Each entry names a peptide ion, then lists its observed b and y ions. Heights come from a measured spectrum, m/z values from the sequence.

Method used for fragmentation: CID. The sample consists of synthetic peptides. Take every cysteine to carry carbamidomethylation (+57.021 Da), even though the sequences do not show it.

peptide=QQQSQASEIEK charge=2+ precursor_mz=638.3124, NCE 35
```text
257.124(5%) [b2]
276.155(14%) [y2]
385.183(9%) [b3]
389.239(14%) [y3]
472.215(9%) [b4]
510.254(23%) [y9²⁺]
518.282(18%) [y4]
574.283(23%) [y10²⁺]
600.274(9%) [b5]
605.314(100%) [y5]
676.351(68%) [y6]
804.410(27%) [y7]
887.385(9%) [b8]
891.442(64%) [y8]
1000.469(14%) [b9]
1019.500(27%) [y9]
1129.512(18%) [b10]
```

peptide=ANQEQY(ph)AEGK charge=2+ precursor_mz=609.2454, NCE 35
```text
186.087(8%) [b2]
204.134(14%) [y2]
314.146(9%) [b3]
324.125(1%) [y5²⁺]
333.177(13%) [y3]
388.155(8%) [y6²⁺]
404.214(21%) [y4]
443.188(15%) [b4]
452.676(4%) [y7²⁺]
516.705(100%) [y8²⁺]
571.247(32%) [b5]
573.727(48%) [y9²⁺]
647.244(24%) [y5]
775.302(26%) [y6]
814.277(7%) [b6]
885.314(2%) [b7]
904.345(31%) [y7]
1014.356(18%) [b8]
1032.403(8%) [y8]
1071.378(8%) [b9]
```

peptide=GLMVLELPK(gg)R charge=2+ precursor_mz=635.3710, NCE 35
```text
302.153(13%) [b3]
401.222(15%) [b4]
417.257(3%) [y2]
435.264(2%) [y6²⁺]
484.798(6%) [y7²⁺]
514.310(100%) [y3]
550.318(14%) [y8²⁺]
606.860(10%) [y9²⁺]
627.394(35%) [y4]
643.348(9%) [b6]
756.436(84%) [y5]
853.485(1%) [b8]
869.520(41%) [y6]
968.589(8%) [y7]
1095.623(4%) [b9]
```

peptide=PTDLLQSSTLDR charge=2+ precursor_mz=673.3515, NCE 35
```text
199.108(3%) [b2]
290.146(6%) [y2]
314.135(40%) [b3]
339.674(3%) [y6²⁺]
403.230(6%) [y3]
427.219(37%) [b4]
460.246(1%) [y8²⁺]
504.278(14%) [y4]
516.788(3%) [y9²⁺]
540.303(38%) [b5]
574.301(3%) [y10²⁺]
591.310(35%) [y5]
624.825(18%) [y11²⁺]
678.342(23%) [y6]
755.393(6%) [b7]
806.400(100%) [y7]
842.425(4%) [b8]
919.484(55%) [y8]
943.473(1%) [b9]
1032.568(14%) [y9]
1056.557(2%) [b10]
1147.595(23%) [y10]
1171.584(5%) [b11]
1248.643(6%) [y11]
```

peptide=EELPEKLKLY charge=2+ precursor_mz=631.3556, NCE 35
```text
182.081(1%) [y1]
259.092(23%) [b2]
295.165(24%) [y2]
372.177(8%) [b3]
423.260(14%) [y3]
445.771(63%) [y7²⁺]
484.277(5%) [b8²⁺]
502.313(92%) [y8²⁺]
536.344(10%) [y4]
540.819(32%) [b9²⁺]
566.834(11%) [y9²⁺]
598.272(1%) [b5]
664.439(13%) [y5]
726.367(2%) [b6]
793.482(6%) [y6]
839.451(11%) [b7]
890.535(100%) [y7]
967.546(30%) [b8]
1003.619(10%) [y8]
1080.630(2%) [b9]
```

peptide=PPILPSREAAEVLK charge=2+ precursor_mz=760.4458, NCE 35
```text
260.197(6%) [y2]
308.197(11%) [b3]
359.265(9%) [y3]
421.281(25%) [b4]
445.758(2%) [b8²⁺]
481.277(1%) [b9²⁺]
488.308(4%) [y4]
501.783(2%) [y9²⁺]
516.795(2%) [b10²⁺]
518.334(2%) [b5]
550.309(3%) [y10²⁺]
559.345(3%) [y5]
581.317(60%) [b11²⁺]
606.851(4%) [y11²⁺]
630.851(100%) [b12²⁺]
663.393(7%) [y12²⁺]
687.393(55%) [b13²⁺]
711.919(59%) [y13²⁺]
890.509(5%) [b8]
915.526(2%) [y8]
961.547(4%) [b9]
1002.558(2%) [y9]
1032.584(8%) [b10]
1099.611(54%) [y10]
1161.626(31%) [b11]
1212.695(9%) [y11]
1260.695(33%) [b12]
1325.779(5%) [y12]
1373.779(19%) [b13]
1422.832(4%) [y13]
```